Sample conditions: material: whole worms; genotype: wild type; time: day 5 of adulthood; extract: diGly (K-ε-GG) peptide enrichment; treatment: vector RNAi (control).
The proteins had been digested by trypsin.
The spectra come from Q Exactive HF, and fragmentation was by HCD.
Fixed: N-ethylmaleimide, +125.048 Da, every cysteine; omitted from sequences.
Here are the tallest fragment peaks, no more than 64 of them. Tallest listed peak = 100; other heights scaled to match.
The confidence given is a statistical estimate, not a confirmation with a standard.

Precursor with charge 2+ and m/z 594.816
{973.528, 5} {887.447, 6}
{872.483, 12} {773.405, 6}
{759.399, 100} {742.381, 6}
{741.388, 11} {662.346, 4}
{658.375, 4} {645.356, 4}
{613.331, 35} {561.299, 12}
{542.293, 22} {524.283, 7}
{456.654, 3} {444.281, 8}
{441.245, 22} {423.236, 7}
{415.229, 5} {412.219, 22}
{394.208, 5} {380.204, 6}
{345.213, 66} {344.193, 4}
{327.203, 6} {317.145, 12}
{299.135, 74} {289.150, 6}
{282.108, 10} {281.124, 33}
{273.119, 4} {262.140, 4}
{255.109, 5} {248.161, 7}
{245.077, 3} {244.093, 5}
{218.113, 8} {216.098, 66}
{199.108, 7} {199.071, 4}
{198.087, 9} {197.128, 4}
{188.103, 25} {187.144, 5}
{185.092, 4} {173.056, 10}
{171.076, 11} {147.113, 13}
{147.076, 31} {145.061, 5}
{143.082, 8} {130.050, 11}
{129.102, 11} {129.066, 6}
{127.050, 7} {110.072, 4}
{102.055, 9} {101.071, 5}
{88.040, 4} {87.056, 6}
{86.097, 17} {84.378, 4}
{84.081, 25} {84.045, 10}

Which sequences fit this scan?
NTTIPTK(gg)TAQ
Posterior probability: 0.99
Competing matches: -

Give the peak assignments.
  84.045 immonium Q-NH3
  86.097 immonium L/I
  87.056 a1
  101.071 immonium Q
  129.066 y1-H2O
  130.050 y1-NH3
  147.076 y1
  188.103 a2
  198.087 b2-H2O
  199.071 b2-NH3
  199.108 internal-PT
  216.098 b2
  218.113 y2
  289.150 a3
  299.135 b3-H2O
  317.145 b3
  344.193 internal-TK(gg)
  380.204 y6²⁺
  412.219 b4-H2O
  415.229 internal-K(gg)TA
  423.236 internal-PTK(gg)-H2O
  441.245 internal-PTK(gg)
  542.293 internal-PTK(gg)T
  561.299 y4
  613.331 internal-PTK(gg)TA
  662.346 y5
  741.388 y6-H2O
  759.399 y6
  872.483 y7
  973.528 y8

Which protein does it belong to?
Heat shock protein hsp-1 (hsp-1, P09446), residues 418 to 427.

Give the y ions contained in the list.
y1, y2, y4, y5, y6, y7 and y8.